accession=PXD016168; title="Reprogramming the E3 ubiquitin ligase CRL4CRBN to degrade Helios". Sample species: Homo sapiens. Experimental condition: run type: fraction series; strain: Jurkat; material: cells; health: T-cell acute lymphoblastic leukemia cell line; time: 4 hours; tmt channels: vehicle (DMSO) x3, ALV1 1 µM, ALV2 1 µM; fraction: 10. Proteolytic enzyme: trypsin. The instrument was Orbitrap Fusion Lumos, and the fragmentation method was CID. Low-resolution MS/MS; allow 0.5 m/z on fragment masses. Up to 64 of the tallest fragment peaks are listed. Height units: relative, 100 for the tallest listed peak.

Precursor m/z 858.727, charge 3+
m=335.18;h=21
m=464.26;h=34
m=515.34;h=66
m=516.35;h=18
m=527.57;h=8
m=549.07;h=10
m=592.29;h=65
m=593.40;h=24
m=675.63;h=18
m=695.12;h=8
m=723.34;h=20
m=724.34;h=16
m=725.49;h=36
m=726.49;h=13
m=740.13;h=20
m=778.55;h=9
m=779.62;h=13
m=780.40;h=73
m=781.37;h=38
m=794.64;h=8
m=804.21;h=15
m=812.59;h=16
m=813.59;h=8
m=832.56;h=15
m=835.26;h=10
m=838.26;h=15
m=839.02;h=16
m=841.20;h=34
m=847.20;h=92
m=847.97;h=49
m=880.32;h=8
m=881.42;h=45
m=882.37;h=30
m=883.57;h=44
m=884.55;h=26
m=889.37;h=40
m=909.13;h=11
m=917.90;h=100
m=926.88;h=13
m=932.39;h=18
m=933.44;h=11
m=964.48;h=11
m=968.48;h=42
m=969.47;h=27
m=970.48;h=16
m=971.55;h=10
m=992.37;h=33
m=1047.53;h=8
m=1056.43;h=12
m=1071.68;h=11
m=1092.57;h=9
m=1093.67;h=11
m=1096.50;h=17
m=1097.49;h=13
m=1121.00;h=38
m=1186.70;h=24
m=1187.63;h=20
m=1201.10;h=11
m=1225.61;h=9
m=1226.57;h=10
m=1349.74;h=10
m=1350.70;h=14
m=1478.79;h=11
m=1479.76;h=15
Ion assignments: b14(2+) 847.20, y6 780.40, b3 515.34, y4 592.29, y7 881.42, b7 883.57, y8 968.48, b19(2+) 1121.00, y6 isotope 781.37, b5 725.49, y3 464.26, b17(2+) 992.37, y7 isotope 882.37, y8 isotope 969.47, b7 isotope 884.55, b10 1186.70, y4 isotope 593.40, y2 335.18, b10 isotope 1187.63, b12(2+) 740.13, y5 723.34, b3 isotope 516.35, b11(2+) 675.63, y9 1096.50, b6 812.59, b13(2+) 804.21, b5 isotope 726.49, y9 isotope 1097.49, b9 1071.68, b12 1478.79, y9(2+) 549.07, b11 1349.74, y10 1225.61, b6 isotope 813.59, y11(2+) 695.12
Match: [+229.1629]-DGLPLSASTDYEQSTGMQEC[+57.0215]R, confident
Modified residues: a TMT 6/10/11-plex tag on the N-terminus and carbamidomethylation on C20
Chemical formula: C102[13C]4H169N28[15N]O41S2
Calculated monoisotopic mass: 2573.1577 Da
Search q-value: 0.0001
Taxon: Homo sapiens
Residues whose order the peaks leave open: D1-L3, P4-L5, S8-T9, C20-R21